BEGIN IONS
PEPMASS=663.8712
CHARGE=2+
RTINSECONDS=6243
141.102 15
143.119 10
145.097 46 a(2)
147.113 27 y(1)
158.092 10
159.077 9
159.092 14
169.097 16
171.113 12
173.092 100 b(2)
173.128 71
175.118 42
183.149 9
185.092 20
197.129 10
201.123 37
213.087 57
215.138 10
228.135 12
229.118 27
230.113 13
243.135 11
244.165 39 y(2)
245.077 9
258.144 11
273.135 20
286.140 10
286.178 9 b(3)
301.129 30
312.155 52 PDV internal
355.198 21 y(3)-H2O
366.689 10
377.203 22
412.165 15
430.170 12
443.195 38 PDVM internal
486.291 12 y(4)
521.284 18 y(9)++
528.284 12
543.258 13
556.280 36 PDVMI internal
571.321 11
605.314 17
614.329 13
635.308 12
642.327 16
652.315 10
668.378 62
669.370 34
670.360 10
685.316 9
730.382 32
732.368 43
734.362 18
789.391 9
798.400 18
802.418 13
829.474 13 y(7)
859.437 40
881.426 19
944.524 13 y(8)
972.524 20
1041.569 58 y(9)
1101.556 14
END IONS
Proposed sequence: TAIPDVMIIEPK 0.99
Modifications: none
Elemental formula: C60H103N13O18S
Theoretical neutral mass: 1325.7265 Da
Mass error: +1.0 ppm
Cleavages seen: 7 of 11
From protein: dTDP-4-dehydrorhamnose 3,5-epimerase (rfbC, Q1LJS1)
Taxon: Cupriavidus metallidurans
Order not shown by the fragments: T1-A2, V6-I8, I9-E10
Another precursor seems to contribute: HYEIVFIVHPDQSEQVPAM(ox)IER (4+), giving y(1) (175.118); b(2) (301.129); b(3) (430.170); b(4) (543.258); b(5) (642.327); y(6) (732.368); b(6) (789.391)

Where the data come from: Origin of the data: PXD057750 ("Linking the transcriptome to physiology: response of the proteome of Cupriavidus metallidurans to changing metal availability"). Biological source: Cupriavidus metallidurans CH34. Conditions of this sample: medium: Tris-buffered mineral salt medium with sodium gluconate. Proteins were cut into peptides with trypsin. MS/MS on Orbitrap Exploris 480, fragmentation by HCD.